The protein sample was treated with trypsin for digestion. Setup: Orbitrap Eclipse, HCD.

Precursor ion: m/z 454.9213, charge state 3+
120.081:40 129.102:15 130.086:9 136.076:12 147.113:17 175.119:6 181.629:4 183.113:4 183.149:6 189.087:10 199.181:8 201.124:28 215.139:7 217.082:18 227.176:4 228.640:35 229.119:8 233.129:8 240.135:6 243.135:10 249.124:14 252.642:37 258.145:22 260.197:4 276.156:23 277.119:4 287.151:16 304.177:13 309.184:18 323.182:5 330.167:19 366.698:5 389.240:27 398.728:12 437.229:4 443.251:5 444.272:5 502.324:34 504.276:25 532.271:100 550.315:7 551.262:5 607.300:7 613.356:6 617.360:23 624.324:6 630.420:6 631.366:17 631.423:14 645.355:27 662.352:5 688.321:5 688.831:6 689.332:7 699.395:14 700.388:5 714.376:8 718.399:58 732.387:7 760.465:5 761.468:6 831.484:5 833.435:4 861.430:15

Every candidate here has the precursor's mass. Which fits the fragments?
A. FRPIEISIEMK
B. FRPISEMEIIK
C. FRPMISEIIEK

Option C: FRPMISEIIEK. Counting the matched b and y ions gives 2 for A, 5 for B and 14 for C.

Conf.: very strong
Peak annotations: 532.271 is b4 | 718.399 is y6 | 120.081 is immonium F | 502.324 is y4 | 201.124 is internal-IS | 389.240 is y3 | 645.355 is b5 | 504.276 is a4 | 276.156 is y2 | 617.360 is a5 | 258.145 is y2-H2O | 330.167 is internal-ISE | 217.082 is internal-SE | 631.366 is y5 | 147.113 is y1 | 287.151 is b2-NH3 | 861.430 is b7 | 129.102 is y1-H2O | 304.177 is b2 | 243.135 is internal-EI | 189.087 is internal-SE-CO | 130.086 is y1-NH3 | 199.181 is internal-II-CO | 714.376 is b6-H2O | 732.387 is b6 | 215.139 is internal-EI-CO | 613.356 is y5-H2O | 443.251 is internal-ISEI | 831.484 is y7 | 323.182 is b5(2+) | 366.698 is b6(2+) | 700.388 is y6-H2O | 227.176 is internal-II | 833.435 is a7 | 183.113 is internal-IS-H2O